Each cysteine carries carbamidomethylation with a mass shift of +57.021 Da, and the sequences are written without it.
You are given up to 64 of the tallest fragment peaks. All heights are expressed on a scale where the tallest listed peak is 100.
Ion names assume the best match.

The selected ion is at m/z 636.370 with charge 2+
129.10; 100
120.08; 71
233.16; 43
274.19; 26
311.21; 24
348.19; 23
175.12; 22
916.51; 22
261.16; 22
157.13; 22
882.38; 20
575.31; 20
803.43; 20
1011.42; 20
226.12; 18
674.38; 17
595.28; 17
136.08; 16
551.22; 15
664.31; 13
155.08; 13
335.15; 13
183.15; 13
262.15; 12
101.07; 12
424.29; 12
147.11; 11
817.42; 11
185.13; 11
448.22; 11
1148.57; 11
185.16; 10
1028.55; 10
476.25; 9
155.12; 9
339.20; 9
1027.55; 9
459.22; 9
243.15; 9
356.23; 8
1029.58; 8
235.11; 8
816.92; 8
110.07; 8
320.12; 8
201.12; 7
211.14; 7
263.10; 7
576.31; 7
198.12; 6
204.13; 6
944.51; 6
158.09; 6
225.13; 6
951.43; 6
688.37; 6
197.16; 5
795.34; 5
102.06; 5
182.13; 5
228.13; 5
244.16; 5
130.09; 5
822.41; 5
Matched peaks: 147.11 y1 +K, 204.13 y2 +G, 261.16 y3 +G, 348.19 y4 +S, 476.25 y5 +Q, 575.31 y6 +V, 674.38 y7 +V, 803.43 y8 +E, 916.51 y9 +L, 1029.58 y10 +L, 243.15 b2 +[+43.0058]-KA, 356.23 b3 +L, 129.10 y1-H2O, 130.09 y1-NH3, 459.22 y5-NH3, 225.13 b2-H2O, 226.12 b2-NH3, 339.20 b3-NH3, 101.07 imm(Q), 102.06 imm(E)
Peptide candidates:
#1 [+43.0058]-KALLEVVQSGGK	99%
Theoretical neutral mass: 1270.7245 Da
Precursor neutral mass: 1270.725 Da
Order not shown by the fragments: K1-A2

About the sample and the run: Species sampled: Homo sapiens. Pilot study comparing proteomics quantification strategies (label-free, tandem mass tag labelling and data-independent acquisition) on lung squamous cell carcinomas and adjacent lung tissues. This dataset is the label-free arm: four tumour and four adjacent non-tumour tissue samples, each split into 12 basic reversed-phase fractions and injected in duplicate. The fragments were produced by HCD.